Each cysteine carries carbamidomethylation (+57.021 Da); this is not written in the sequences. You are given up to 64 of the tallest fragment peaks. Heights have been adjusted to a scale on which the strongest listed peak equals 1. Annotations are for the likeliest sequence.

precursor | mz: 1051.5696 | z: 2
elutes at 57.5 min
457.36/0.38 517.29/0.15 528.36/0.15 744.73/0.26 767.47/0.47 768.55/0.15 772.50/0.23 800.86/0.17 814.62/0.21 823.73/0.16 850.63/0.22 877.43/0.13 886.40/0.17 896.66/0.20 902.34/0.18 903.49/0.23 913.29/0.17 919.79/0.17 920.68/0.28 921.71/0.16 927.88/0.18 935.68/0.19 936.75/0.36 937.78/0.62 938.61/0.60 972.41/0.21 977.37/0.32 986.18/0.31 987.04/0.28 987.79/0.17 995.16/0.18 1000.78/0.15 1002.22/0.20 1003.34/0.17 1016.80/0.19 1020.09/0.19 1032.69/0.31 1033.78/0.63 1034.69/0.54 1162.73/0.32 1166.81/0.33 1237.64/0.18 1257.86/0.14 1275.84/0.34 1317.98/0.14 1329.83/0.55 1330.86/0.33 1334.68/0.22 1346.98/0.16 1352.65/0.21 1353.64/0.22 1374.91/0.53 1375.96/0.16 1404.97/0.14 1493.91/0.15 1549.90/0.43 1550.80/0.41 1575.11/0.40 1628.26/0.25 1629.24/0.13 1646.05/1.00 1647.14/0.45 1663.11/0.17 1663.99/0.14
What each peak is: 457.36 is y4, 1346.98 is y12, 1575.11 is y14, 903.49 is b7, 1162.73 is b9, 1275.84 is b10, 1374.91 is b11, 1646.05 is b14, 823.73 is b14^2, 936.75 is b16^2, 986.18 is b17^2, 1257.86 is b10-18, 528.36 is b4 or y5, 1375.96 is b11+i, 1647.14 is b14+i
Candidates:
#1 ELRENNFMKIVSLAPEVI (firm)
Mods: none | Precursor mass error: +0.2 ppm | Backbone bonds with an ion: 9 of 17 | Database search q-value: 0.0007 | Protein's organism: Bacillus subtilis

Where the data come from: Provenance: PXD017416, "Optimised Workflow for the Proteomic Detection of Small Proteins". Taxonomy: Bacillus subtilis subsp. subtilis str. 168. Experimental condition: strain: 168 trp+; material: cells (intracellular proteins); extract: Arg-C digest; method: LTQ Orbitrap Elite, CID. Fragmentation | CID. Expect fragment mass errors of up to 0.5 m/z.